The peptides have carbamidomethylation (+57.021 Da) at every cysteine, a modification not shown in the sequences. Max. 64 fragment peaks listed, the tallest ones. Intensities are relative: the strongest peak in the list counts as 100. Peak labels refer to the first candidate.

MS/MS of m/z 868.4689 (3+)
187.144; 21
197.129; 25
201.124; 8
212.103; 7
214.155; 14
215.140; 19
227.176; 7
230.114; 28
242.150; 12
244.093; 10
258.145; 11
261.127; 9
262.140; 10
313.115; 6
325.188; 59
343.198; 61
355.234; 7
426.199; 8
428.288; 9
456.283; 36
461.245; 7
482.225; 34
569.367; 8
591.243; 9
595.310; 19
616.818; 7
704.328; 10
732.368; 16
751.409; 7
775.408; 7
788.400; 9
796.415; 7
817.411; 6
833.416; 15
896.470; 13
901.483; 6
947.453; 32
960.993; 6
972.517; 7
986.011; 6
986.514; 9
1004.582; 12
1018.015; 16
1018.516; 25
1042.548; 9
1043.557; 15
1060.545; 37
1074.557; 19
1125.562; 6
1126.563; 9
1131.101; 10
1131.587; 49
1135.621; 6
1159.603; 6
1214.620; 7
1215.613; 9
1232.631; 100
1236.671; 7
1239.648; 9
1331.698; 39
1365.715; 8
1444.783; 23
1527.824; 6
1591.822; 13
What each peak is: 187.144 a2; 197.129 b2-H2O; 201.124 int SL; 212.103 int TQ-H2O; 214.155 int QL-CO; 215.140 b2; 227.176 int LL; 230.114 int TQ; 242.150 int QL; 244.093 int NE; 261.127 int LM[Oxidation]; 262.140 y2; 325.188 b3-H2O; 343.198 b3; 355.234 int QLL; 428.288 a4; 456.283 b4; 461.245 int SLM[Oxidation]L; 482.225 y4; 569.367 b5; 595.310 y5; 616.818 y11++; 732.368 y6; 796.415 y14++; 833.416 y7; 896.470 y16++; 947.453 y8; 960.993 y17++; 986.011 y18-CH4SO++; 986.514 y18-CH4SO++ 13C; 1018.015 y18++; 1018.516 y18++ 13C; 1042.548 y19-CH4SO++; 1060.545 y9; 1074.557 y19++; 1131.101 y20++; 1131.587 y10; 1159.603 b10; 1214.620 y11-H2O; 1215.613 y11-NH3; 1232.631 y11; 1331.698 y12; 1444.783 y13; 1527.824 y14-CH4SO; 1591.822 y14
Plausible peptides:
- ITQLLNESLM[Oxidation]LVTALNTHIGYDK - probable
Modified residues: oxidation on M10
Elemental formula: C115H191N29O37S
Error: +6.6 ppm
Explained intensity: 85%
Backbone bonds with an ion: 18 of 22
Protein match: Fumarate hydratase class II (fumC, Q7N4H8)
Protein's organism: Photorhabdus laumondii
Precursor neutral mass: 2602.385 Da
Order taken from the database: I1-T2, S8-L9, G20-Y21, D22-K23
Further peaks fit a co-eluting peptide: EDLPQELNAYMSAVAALNQSGNLR, 3+, precursor 868.76. Ions: 788.400 y7; 901.483 y8; 972.517 y9; 1043.557 y10

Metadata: The sample is from Photorhabdus laumondii. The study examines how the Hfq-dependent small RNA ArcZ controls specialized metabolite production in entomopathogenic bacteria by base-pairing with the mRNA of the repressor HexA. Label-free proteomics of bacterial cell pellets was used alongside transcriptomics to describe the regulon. Cleaved with trypsin. Note that the instrument was Q Exactive.